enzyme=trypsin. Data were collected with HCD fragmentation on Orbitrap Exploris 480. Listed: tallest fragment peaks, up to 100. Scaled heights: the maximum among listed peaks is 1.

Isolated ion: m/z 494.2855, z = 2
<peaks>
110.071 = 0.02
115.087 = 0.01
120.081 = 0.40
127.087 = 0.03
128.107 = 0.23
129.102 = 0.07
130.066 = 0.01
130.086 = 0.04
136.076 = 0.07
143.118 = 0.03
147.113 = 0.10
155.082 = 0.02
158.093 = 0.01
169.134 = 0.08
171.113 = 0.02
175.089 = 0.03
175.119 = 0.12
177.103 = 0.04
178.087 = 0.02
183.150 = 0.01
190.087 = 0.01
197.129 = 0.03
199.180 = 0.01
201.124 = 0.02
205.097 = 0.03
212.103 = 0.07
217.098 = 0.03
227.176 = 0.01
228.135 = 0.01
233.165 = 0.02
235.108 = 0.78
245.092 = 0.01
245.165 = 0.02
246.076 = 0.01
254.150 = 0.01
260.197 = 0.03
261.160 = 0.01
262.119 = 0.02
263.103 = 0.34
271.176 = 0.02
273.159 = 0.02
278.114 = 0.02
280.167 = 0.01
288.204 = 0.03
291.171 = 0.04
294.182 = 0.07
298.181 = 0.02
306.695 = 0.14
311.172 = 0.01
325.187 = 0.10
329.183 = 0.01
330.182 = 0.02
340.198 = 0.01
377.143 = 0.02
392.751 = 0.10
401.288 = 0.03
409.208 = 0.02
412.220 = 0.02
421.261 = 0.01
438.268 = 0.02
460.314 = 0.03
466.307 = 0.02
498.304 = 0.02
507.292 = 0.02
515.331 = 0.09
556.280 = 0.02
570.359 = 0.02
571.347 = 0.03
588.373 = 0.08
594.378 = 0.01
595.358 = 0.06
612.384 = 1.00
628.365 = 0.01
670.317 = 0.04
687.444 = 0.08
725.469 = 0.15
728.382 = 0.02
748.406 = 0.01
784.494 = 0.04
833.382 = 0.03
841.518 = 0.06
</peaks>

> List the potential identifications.
DFLPNLLR
Estimated confidence: 0.99
Alternatives: nothing close

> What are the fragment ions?
* 120.081 = immonium F
* 158.093 = y_1-NH3+
* 175.119 = y_1+
* 199.180 = internal-LL-CO
* 212.103 = internal-PN
* 227.176 = internal-LL
* 228.135 = internal-NL
* 233.165 = internal-FL-CO
* 235.108 = a_2+
* 245.092 = b_2-H2O+
* 261.160 = internal-FL
* 263.103 = b_2+
* 271.176 = y_2-NH3+
* 288.204 = y_2+
* 298.181 = y_5-NH3++
* 306.695 = y_5++
* 325.187 = internal-LPN
* 401.288 = y_3+
* 498.304 = y_4-NH3+
* 515.331 = y_4+
* 595.358 = y_5-NH3+
* 612.384 = y_5+
* 725.469 = y_6+

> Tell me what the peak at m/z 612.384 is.
For m/z 612.384, the assignment is y_5+: the last 5 residues (PNLLR), charge 1+.